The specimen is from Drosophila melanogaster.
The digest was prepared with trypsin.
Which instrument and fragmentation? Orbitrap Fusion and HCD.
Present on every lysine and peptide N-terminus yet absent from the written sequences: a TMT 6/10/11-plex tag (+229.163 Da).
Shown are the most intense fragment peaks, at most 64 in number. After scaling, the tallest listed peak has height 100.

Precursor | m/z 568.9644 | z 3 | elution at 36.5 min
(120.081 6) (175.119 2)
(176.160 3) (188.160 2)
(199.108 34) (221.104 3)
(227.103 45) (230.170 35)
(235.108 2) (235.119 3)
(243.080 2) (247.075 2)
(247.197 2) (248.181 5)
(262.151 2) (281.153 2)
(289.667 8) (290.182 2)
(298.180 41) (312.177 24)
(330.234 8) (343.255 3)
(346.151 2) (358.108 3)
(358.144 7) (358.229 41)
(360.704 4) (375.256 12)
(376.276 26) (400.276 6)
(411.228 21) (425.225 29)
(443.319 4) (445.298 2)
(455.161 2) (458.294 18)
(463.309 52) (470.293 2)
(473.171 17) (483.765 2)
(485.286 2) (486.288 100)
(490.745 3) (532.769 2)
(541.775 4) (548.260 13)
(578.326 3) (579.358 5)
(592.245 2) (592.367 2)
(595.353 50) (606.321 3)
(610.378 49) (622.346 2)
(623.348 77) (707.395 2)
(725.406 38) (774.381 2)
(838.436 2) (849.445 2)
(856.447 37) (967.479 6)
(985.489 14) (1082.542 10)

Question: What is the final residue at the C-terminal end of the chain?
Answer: K = lysine.

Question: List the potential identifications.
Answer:
1) QQHPEMDFSK (99%)

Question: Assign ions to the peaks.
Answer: Imm-F at 120.08; PE-CO internal at 199.11; PE internal at 227.10; cleaved tag at 230.17; FS internal at 235.11; HP internal at 235.12; MD internal at 247.08; b3^2+ at 312.18; a1 at 330.23; PEM internal at 358.14; b1 at 358.23; b4^2+ at 360.70; y1 at 376.28; b5^2+ at 425.23; y2-H2O at 445.30; a2 at 458.29; y2 at 463.31; PEMD internal at 473.17; b2 at 486.29; b6^2+ at 490.75; y7-H2O^2+ at 532.77; y7^2+ at 541.78; b7^2+ at 548.26; y3-H2O at 592.37; a3 at 595.35; b3-NH3 at 606.32; y3 at 610.38; b3 at 623.35; y4-H2O at 707.40; y4 at 725.41; y5-H2O at 838.44; b5 at 849.45; y5 at 856.45; y6-H2O at 967.48; y6 at 985.49; y7 at 1082.54

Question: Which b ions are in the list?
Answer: b1, b2, b3, b4, b5, b6 and b7.

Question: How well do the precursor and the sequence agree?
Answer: m/z calculated: 568.9642. Resulting error: +0.4 ppm.

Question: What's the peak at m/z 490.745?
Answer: mz=490.745; ion=b6^2+; description=the first 6 residues (QQHPEM), charge 2+

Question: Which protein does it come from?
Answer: Nuclear migration protein nudC (nudC, Q9VVA6), residues 319 to 328.